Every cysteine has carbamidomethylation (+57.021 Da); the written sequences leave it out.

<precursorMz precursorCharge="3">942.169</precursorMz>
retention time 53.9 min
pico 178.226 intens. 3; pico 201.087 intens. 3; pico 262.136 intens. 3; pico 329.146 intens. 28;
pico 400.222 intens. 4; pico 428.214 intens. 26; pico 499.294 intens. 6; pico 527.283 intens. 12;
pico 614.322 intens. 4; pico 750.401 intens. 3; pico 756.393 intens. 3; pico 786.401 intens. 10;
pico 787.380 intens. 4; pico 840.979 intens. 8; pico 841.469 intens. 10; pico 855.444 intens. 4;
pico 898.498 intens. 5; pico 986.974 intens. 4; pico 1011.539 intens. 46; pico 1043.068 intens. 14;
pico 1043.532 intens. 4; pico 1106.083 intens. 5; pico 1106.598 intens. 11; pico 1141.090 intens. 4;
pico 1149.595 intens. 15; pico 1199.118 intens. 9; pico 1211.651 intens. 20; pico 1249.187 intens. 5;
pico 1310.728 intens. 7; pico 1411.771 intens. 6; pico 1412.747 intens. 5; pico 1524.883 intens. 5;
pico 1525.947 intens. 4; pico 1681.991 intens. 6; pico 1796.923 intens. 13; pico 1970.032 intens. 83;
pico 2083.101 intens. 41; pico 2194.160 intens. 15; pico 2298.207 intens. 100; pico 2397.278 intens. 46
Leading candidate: AEQVVSQLSSDGVLTVSIPKPQAVEDK - 99%
Formula: C122H206N32O44; Bond coverage: 16 of 26; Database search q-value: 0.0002; Protein: Heat shock protein 26 (Hsp26, P02517); Position in protein: 144-170; Order not shown by the fragments: A1-E2, G12-V13, S17-I18, P19-K20, P21-E25, D26-K27
Marked peaks:
pico 178.226 intens. 3 ?; pico 201.087 intens. 3 b2; pico 262.136 intens. 3 y2; pico 329.146 intens. 28 b3;
pico 400.222 intens. 4 ?; pico 428.214 intens. 26 b4; pico 499.294 intens. 6 ?; pico 527.283 intens. 12 b5;
pico 614.322 intens. 4 b6; pico 750.401 intens. 3 ?; pico 756.393 intens. 3 ?; pico 786.401 intens. 10 y7;
pico 787.380 intens. 4 ?; pico 840.979 intens. 8 y16^2; pico 841.469 intens. 10 ?; pico 855.444 intens. 4 b8;
pico 898.498 intens. 5 y17^2; pico 986.974 intens. 4 ?; pico 1011.539 intens. 46 y9; pico 1043.068 intens. 14 ?;
pico 1043.532 intens. 4 ?; pico 1106.083 intens. 5 y21^2; pico 1106.598 intens. 11 ?; pico 1141.090 intens. 4 y22-NH3^2;
pico 1149.595 intens. 15 y22^2; pico 1199.118 intens. 9 ?; pico 1211.651 intens. 20 y11; pico 1249.187 intens. 5 ?;
pico 1310.728 intens. 7 y12; pico 1411.771 intens. 6 y13; pico 1412.747 intens. 5 prec^2; pico 1524.883 intens. 5 y14;
pico 1525.947 intens. 4 ?; pico 1681.991 intens. 6 ?; pico 1796.923 intens. 13 b18-NH3; pico 1970.032 intens. 83 y19;
pico 2083.101 intens. 41 y20; pico 2194.160 intens. 15 y21-NH3; pico 2298.207 intens. 100 y22; pico 2397.278 intens. 46 y23

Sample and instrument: Organism(s): Drosophila melanogaster. Affinity purification coupled to mass spectrometry was used to identify proteins associated with four Polycomb Response Element DNA-binding factors (Combgap, Psq, Zeste and Adf1) in Drosophila. Nuclear extracts from S2 cells were immunoprecipitated with polyclonal antibodies against each factor or with non-immune rabbit IgG as a control, each in triplicate. Sample details: strain: S2 cells; material: nuclear extract; extract: immunoprecipitation eluate. For digestion, trypsin was used. Which instrument? Orbitrap Fusion Lumos.